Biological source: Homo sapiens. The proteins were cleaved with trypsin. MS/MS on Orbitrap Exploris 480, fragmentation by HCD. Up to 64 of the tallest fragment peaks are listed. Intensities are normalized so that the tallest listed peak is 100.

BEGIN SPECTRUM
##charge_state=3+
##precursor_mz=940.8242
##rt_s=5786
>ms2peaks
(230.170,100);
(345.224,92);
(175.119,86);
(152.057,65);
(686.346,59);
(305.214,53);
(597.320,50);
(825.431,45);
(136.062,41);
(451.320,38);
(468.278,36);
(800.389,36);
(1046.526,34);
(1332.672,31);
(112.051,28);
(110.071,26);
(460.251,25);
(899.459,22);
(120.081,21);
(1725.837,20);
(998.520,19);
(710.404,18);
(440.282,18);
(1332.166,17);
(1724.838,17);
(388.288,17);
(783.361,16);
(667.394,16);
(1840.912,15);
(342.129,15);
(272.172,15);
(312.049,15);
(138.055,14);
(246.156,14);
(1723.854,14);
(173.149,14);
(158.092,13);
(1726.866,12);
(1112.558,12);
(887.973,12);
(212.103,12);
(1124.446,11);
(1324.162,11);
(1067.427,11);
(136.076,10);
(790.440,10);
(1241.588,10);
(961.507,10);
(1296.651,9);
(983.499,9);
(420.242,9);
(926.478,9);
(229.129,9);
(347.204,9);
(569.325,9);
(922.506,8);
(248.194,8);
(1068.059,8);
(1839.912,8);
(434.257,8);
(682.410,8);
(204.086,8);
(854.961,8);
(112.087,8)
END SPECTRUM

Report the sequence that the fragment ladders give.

For precursor m/z 940.8242 and charge 3+: neutral mass 2819.451 Da.

The y series goes from the C-terminus, and its starting value is water plus a proton (19.018):
y1 175.119: +156.101 = R
y2 246.156: +71.037 = A
y3 345.224: +99.068 = V
y4 460.251: +115.027 = D
y6 686.346: +226.095 = a mass that would fit E + P
y7 800.389: +114.043 = N
y8 899.459: +99.070 = V
y9 1046.526: +147.067 = F
Final y -> MH+: 1773.93 = a gap of unknown composition

b ions: N-terminus first, starting mass one proton (1.007):
b1 468.278: +467.271 = Y with the terminal +304.21
b2 597.320: +129.042 = E
b3 710.404: +113.084 = L/I
b4 825.431: +115.027 = D
b5 926.478: +101.047 = T
b6 983.499: +57.021 = G
b8 1241.588: +258.089 = perhaps E + E

Between the cleavages of b 1241.588 and y 1046.526, by the precursor mass: 533.35 = a mass that would fit K(+304.21) + T

Sequence with mass gaps: (tmtpro)-YELDTG[gap 258.089][gap 533.35]FVN[gap 226.095]DVAR. Leu and Ile weigh the same, so both are written L.

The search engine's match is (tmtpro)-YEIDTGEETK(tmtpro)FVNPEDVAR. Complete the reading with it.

258.089: EE, 258.085 by calculation
533.35: TK(tmtpro), 533.350 by calculation
226.095: PE, 226.095 by calculation
Its calculated mass is 2819.447 Da, and the precursor gives 2819.451.

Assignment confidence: confident
Assigned peaks: imm. R-17 = 112.09; imm. F = 120.08; imm. Y = 136.08; y1-17 = 158.09; y1 = 175.12; internal NP = 212.10; y2-17 = 229.13; y2 = 246.16; tag ion = 305.21; internal PED = 342.13; y3 = 345.22; a1 = 440.28; y4 = 460.25; b1 = 468.28; a2 = 569.33; b2 = 597.32; a3 = 682.41; y6 = 686.35; b3 = 710.40; y7-17 = 783.36; y11(2+) = 790.44; y7 = 800.39; b4 = 825.43; y12(2+) = 854.96; b10(2+) = 887.97; y8 = 899.46; b5 = 926.48; b11(2+) = 961.51; b6 = 983.50; y15(2+) = 998.52; y9 = 1046.53; b13(2+) = 1068.06; b8 = 1241.59